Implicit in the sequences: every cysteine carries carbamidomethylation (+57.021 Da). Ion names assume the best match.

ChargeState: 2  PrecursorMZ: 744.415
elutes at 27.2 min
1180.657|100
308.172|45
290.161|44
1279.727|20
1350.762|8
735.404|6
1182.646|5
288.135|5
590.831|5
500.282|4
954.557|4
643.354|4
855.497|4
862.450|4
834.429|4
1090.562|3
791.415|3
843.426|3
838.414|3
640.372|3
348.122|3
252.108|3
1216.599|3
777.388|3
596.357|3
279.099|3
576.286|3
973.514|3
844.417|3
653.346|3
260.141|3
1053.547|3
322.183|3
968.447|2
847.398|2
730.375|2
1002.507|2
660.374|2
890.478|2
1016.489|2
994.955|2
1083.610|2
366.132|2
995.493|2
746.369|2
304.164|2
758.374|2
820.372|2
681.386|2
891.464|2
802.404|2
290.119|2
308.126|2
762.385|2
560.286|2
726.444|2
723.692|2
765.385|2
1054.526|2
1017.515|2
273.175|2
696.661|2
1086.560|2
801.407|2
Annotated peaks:
y4: 500.28
y6 +LL: 726.44
y7 +E: 855.50
y8 +V: 954.56
y9 +E: 1083.61
y10 +P: 1180.66
y10(2+): 590.83
y11 +V: 1279.73
y11(2+): 640.37
y12 +A: 1350.76
b3 +HAV: 308.17
b7: 762.39
b3-18: 290.16
precursor-18(2+): 735.40
PEVELL internal: 681.39
What it could be:
1. HAVPEVELLPLDR [99%]
Calculated mass: 1486.8144 Da
Intensity explained: 67%
Cleavages seen: 8 of 12
Protein: Isoleucine--tRNA ligase (ileS, Q1DFE1)
Taxon: Myxococcus xanthus
Order not shown by the fragments: P10-R13

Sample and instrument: The specimen is from Myxococcus xanthus. Sample details: material: cells; treatment: biotin 100 µM and cephalexin 35 µg/ml; time: 4 h; medium: 1% CTT liquid medium; extract: streptavidin enrichment of biotinylated proteins, on-bead tryptic digest. Protein cleavage by trypsin. Run on Orbitrap Exploris 480, fragmented with HCD.